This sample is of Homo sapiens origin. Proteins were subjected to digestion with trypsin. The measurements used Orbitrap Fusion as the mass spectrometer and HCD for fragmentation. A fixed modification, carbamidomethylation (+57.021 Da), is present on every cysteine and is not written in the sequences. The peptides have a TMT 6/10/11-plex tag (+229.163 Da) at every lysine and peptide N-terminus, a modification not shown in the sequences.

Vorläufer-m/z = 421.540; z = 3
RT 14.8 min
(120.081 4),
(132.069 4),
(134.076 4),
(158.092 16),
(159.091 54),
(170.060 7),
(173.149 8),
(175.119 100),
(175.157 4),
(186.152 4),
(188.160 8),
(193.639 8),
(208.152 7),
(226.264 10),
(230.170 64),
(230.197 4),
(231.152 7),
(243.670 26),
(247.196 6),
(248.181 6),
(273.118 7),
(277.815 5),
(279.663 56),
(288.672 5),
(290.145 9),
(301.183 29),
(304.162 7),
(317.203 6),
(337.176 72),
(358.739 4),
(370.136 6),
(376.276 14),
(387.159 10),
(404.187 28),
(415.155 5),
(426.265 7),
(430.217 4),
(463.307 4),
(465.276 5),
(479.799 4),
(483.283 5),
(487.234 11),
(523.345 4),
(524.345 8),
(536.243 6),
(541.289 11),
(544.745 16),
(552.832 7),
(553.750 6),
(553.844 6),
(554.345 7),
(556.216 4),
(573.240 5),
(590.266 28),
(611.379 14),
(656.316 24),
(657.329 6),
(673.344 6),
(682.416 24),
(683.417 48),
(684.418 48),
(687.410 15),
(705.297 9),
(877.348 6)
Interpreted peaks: {"y1-17": 158.092, "imm. W": 159.091, "y1": 175.119, "b1^2+": 193.639, "tag ion": 230.170, "y2-17": 273.118, "b3^2+": 279.663, "y2": 290.145, "b4^2+": 337.176, "y3-17": 387.159, "y3": 404.187, "b2-17": 426.265, "b5^2+": 430.217, "b6^2+": 487.234, "b7-17^2+": 536.243, "b3-17": 541.289, "b7^2+": 544.745, "y4-17": 573.240, "y4": 590.266, "b4-17": 656.316, "b4": 673.344, "y5": 705.297, "y7": 877.348}
What it could be:
  RGDDWNDR (prob. 99%)
Formula: C49[13C]4H80N17[15N]O18
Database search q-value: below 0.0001
Source protein: Serrate RNA effector molecule homolog (SRRT, Q9BXP5)
Protein's organism: Homo sapiens
Precursor neutral mass: 1261.598 Da
Order taken from the database: G2-D3